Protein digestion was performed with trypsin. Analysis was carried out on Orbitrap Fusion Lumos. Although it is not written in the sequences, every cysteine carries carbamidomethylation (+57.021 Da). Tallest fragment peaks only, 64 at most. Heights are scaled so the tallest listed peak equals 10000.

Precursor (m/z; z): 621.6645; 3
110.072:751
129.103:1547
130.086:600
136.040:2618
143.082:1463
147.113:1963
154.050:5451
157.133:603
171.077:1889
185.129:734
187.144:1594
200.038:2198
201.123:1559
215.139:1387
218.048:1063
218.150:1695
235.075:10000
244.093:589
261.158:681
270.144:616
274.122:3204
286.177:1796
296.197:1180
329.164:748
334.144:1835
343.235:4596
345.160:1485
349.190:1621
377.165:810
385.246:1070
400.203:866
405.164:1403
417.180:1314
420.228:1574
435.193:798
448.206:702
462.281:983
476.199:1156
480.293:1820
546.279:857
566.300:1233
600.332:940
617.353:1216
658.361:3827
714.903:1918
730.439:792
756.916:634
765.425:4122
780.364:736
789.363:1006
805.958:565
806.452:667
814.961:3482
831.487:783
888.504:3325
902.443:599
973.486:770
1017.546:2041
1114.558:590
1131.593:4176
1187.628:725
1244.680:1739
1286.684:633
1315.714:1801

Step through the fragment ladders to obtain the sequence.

For the precursor at m/z 621.6645 in charge state 3+, the neutral mass is 1861.972 Da.

y series, read from the C-terminus, starting from water plus a proton (19.018):
y1 147.113: +128.095 = K
y3 343.235: +196.122 = tentatively P + V, order unknown
y4 480.293: +137.058 = H
y5 617.353: +137.060 = H
y6 730.439: +113.086 = L/I
y7 831.487: +101.048 = T
y8 888.504: +57.017 = G
y9 1017.546: +129.042 = E
y10 1131.593: +114.047 = N
y11 1244.680: +113.087 = L/I
y12 1315.714: +71.034 = A
How far from the last y ion to MH+? 547.26 = a gap (residues unknown)

b series, N-terminal residue first, counted from a proton (1.007):
b2 235.075: +234.068 = tentatively M(+15.99) + S, order unknown
b3 334.144: +99.069 = V
b4 435.193: +101.049 = T

The complement of y 1315.714 lies 113.08 from b 435.193: L/I

These singly charged ions give only part of the sequence: [234.068 Da]VTLALNEGTLHH[196.122 Da]K. Read L as L or I.

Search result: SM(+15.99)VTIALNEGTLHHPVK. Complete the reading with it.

Gap 234.068 -> SM(+15.99) (234.067)
Gap 196.122 -> PV (196.121)
Total: 1861.972 Da calculated, 1861.972 Da from the precursor.

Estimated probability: 99%
Fragment annotation: b(2) at 235.08, y(3) at 343.24, y(10) at 1131.59, y(14) 2+ at 765.43, y(12) 2+ at 658.36, y(15) 2+ at 814.96, y(8) at 888.50, y(9) at 1017.55, y(1) at 147.11, y(13) 2+ at 714.90, b(2)-CH4SO at 171.08, b(3) at 334.14, y(4) at 480.29, y(12) at 1315.71, TIA internal at 286.18, y(11) at 1244.68, TI-CO internal at 187.14, VT internal at 201.12, y(1)-H2O at 129.10, TI internal at 215.14, b(4)-H2O at 417.18, y(10) 2+ at 566.30, y(5) at 617.35, VTIA internal at 385.25, y(4)-H2O at 462.28, y(5)-NH3 at 600.33, b(4) at 435.19, y(6) at 730.44, y(7) at 831.49, immonium H at 110.07, IA internal at 185.13, y(15)-NH3 2+ at 806.45, y(14)-NH3 2+ at 756.92, b(3)-CH4SO at 270.14, IA-CO internal at 157.13, y(1)-NH3 at 130.09, y(10)-NH3 at 1114.56, NE internal at 244.09, y(15)-H2O 2+ at 805.96